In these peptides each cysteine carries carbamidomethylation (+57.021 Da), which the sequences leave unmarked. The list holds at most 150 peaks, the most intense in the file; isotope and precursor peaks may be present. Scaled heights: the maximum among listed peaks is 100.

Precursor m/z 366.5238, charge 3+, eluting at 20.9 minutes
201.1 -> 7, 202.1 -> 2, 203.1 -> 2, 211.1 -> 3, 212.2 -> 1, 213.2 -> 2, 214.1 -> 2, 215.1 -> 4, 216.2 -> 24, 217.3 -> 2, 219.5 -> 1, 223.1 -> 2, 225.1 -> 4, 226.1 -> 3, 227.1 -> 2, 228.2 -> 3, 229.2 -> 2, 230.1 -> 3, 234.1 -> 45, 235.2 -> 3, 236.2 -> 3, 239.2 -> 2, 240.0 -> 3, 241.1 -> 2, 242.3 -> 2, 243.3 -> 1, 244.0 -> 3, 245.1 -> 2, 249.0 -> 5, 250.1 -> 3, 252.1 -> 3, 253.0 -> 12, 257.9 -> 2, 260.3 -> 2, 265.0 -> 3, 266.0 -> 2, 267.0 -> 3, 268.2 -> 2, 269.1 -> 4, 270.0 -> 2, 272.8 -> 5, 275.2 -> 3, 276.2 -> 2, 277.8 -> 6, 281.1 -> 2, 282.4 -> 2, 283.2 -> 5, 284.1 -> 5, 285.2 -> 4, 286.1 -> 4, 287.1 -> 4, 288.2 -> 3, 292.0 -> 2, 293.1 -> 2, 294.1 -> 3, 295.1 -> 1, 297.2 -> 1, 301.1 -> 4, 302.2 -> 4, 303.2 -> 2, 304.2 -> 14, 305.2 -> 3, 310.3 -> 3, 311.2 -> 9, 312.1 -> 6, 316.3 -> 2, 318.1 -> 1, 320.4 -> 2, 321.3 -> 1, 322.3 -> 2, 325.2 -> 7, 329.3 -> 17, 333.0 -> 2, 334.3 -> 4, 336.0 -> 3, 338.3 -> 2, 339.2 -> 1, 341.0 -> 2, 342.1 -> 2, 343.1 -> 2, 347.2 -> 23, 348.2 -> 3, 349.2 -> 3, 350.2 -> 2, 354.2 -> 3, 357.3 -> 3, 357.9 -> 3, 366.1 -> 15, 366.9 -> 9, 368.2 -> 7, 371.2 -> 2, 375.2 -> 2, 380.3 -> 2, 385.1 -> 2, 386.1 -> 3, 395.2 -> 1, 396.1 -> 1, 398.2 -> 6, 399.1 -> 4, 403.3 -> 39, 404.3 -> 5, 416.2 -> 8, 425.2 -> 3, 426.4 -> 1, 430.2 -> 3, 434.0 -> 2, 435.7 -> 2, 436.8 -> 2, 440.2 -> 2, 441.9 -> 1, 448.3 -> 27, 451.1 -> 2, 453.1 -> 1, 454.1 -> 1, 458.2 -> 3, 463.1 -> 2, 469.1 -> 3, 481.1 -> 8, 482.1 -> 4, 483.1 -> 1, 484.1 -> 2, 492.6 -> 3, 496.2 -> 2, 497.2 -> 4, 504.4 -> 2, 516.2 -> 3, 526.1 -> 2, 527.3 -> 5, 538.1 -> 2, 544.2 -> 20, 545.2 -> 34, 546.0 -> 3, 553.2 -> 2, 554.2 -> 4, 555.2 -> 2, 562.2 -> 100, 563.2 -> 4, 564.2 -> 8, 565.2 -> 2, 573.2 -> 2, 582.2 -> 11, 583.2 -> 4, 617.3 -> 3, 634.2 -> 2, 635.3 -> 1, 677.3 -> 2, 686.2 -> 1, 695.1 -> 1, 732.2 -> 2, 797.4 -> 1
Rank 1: LDHDTIVER (99%)
Mods: none
Formula: C46H76N14O17
Calculated mass: 1096.5513 Da
Share of listed intensity explained: 11%
Bond coverage: 4 of 8
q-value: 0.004
Species: Bacillus subtilis
Ion assignments:
403.3: y3
304.2: y2
582.2: b5
481.1: b4
404.3: y3 isotope
583.2: b5 isotope
617.3: y5

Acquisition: The material is from Bacillus subtilis subsp. subtilis NCIB 3610 = ATCC 6051 = DSM 10. Sample details: strain: NCIB 3610; material: pellicle biofilm cells; time: 28 h. Enzyme: trypsin. Spectra were acquired by HCD fragmentation. Fragment tolerance: 0.5 m/z.